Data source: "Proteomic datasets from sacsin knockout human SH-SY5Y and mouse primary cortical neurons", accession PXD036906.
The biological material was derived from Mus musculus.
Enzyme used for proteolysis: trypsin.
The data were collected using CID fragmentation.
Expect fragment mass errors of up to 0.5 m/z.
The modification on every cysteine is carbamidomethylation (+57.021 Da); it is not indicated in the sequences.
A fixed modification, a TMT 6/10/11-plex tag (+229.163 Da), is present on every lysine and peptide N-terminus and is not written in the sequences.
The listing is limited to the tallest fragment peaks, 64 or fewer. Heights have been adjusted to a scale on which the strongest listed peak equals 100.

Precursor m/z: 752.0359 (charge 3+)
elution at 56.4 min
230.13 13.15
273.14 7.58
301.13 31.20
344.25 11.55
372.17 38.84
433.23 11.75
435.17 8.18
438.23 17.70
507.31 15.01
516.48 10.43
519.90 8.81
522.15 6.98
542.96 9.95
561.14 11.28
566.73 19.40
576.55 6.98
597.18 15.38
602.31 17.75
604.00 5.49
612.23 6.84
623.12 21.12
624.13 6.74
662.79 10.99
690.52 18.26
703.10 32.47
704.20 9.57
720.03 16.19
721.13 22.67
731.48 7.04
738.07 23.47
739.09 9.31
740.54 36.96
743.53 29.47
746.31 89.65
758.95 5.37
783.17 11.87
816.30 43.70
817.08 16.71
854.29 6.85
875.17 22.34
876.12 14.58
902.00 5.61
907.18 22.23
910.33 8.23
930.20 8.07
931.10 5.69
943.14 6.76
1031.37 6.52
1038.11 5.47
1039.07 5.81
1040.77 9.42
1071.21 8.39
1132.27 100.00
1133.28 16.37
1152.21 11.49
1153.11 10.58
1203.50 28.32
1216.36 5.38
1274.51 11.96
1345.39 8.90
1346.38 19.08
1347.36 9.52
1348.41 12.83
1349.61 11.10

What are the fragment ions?
y3 435.17
y7++ 438.23
y4 522.15
y9++ 576.55
b4 604.00
y10++ 612.23
y5 623.12
y5 isotope 624.13
y11++ 662.79
b11++ 690.52
b5 703.10
b5 isotope 704.20
y12++ or y6-H2O 720.03
y6-NH3 721.13
y6 738.07
y6 isotope 739.09
b12++ 758.95
b6 or b13++ 816.30
y7 875.17
y7 isotope 876.12
b15++ 910.33
b7 930.20
b7 isotope 931.10
b8 1031.37
b17++ 1040.77
y9 1152.21
y9 isotope 1153.11
b10 1216.36

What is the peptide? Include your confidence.
SGETVINTANYHDTSPYR
Match probability: 99%

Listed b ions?
b4, b5, b7, b8, b10, b11, b12, b15 and b17.